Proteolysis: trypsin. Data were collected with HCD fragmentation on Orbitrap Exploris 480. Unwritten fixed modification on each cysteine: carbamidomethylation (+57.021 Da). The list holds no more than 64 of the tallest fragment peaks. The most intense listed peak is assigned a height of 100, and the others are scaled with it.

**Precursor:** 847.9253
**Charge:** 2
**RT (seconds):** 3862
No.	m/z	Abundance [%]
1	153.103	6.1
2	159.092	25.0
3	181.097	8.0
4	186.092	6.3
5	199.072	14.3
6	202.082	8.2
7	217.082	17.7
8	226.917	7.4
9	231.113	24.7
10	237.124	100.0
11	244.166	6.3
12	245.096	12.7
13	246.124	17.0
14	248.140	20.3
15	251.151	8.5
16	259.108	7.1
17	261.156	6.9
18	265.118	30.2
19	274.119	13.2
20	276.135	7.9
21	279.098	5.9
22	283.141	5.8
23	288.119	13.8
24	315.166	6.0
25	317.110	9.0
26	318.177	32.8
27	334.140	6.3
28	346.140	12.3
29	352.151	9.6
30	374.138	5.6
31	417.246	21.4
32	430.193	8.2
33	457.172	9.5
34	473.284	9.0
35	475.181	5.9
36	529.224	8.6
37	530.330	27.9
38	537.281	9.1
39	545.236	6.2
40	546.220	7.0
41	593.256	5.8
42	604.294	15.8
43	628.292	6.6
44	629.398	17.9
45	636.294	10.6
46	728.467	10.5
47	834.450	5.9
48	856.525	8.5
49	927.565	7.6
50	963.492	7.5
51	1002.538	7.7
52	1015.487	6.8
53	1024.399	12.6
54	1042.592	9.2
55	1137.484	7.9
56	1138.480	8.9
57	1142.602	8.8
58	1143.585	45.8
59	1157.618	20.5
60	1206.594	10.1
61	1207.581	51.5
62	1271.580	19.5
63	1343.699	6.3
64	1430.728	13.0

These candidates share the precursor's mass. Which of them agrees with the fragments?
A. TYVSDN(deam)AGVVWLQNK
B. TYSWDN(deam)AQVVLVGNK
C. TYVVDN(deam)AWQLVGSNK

It is B, TYSWDN(deam)AQVVLVGNK.

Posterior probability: 0.99
Explained peaks: 237.124: a2, 318.177: y3, 265.118: b2, 530.330: y5, 159.092: imm(W), 417.246: y4, 1157.618: y11, 629.398: y6, 1430.728: y13, 728.467: y7, 352.151: b3, 1042.592: y10, 856.525: y8, 927.565: y9, 261.156: y2, 1343.699: y12, 334.140: b3-18